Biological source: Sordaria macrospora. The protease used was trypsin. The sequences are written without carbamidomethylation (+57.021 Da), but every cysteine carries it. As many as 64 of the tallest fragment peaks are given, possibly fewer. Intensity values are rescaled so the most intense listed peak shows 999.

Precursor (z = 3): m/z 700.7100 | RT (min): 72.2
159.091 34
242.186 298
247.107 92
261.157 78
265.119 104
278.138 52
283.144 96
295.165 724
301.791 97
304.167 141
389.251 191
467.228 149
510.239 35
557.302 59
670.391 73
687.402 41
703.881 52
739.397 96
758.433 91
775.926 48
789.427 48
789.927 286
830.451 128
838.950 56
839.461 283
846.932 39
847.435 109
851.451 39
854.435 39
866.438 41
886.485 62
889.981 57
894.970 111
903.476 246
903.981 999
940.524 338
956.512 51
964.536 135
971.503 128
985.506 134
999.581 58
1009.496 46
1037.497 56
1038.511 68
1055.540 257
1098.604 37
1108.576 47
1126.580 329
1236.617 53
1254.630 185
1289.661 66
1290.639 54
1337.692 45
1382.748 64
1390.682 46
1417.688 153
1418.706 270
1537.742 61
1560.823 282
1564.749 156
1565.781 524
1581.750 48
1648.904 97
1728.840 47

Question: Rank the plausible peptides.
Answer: IKFYQADGNVLRATVEYL
Probability correct: 0.99

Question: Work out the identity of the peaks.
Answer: 295.17 = y2, 242.19 = b2, 1560.82 = b14-NH3, 903.48 = b16++, 389.25 = b3, 964.54 = y8, 985.51 = y17-NH3++, 830.45 = b15-NH3++, 894.97 = b16-NH3++, 847.44 = y15-H2O++, 1037.50 = b9, 838.95 = b15++, 789.43 = b14++, 1009.50 = a9, 866.44 = b7, 851.45 = y7, 510.24 = b9-H2O++